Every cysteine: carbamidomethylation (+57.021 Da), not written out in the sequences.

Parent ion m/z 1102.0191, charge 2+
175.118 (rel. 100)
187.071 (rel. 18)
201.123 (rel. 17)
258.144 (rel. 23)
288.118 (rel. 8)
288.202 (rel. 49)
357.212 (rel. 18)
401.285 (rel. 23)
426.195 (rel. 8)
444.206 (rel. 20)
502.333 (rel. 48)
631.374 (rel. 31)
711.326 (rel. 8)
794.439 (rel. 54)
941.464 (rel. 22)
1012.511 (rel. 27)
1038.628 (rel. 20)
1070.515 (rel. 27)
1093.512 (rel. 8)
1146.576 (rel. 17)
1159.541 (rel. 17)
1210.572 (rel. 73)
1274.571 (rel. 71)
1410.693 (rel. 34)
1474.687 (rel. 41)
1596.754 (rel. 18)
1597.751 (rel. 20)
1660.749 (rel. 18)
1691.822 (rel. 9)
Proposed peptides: {"VGVTGEGESIDM(ox)AM(ox)YETLLR": "secure"}
Mods: oxidation on M12 and oxidation on M14; Calculated mass: 2202.0184 Da; Mass error: +2.4 ppm; Measured neutral mass: 2202.024 Da; Order taken from the database: V1-T4, G5-E6, G7-E8, S9-I10
Peak identities:
175.118 (rel. 100) "y1"
187.071 (rel. 18) "internal GE"
201.123 (rel. 17) "internal VT"
258.144 (rel. 23) "internal GVT"
288.118 (rel. 8) "internal TGE"
288.202 (rel. 49) "y2"
357.212 (rel. 18) "b4"
401.285 (rel. 23) "y3"
426.195 (rel. 8) "none"
444.206 (rel. 20) "none"
502.333 (rel. 48) "y4"
631.374 (rel. 31) "y5"
711.326 (rel. 8) "b8-H2O"
794.439 (rel. 54) "y6"
941.464 (rel. 22) "y7"
1012.511 (rel. 27) "y8"
1038.628 (rel. 20) "none"
1070.515 (rel. 27) "none"
1093.512 (rel. 8) "none"
1146.576 (rel. 17) "none"
1159.541 (rel. 17) "y9"
1210.572 (rel. 73) "y10-CH4SO"
1274.571 (rel. 71) "y10"
1410.693 (rel. 34) "y12-CH4SO"
1474.687 (rel. 41) "y12"
1596.754 (rel. 18) "y14-CH4SO"
1597.751 (rel. 20) "y14-CH4SO M+1"
1660.749 (rel. 18) "y14"
1691.822 (rel. 9) "none"

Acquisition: Peptides were generated by digestion with trypsin. The measurements were made on Q Exactive HF.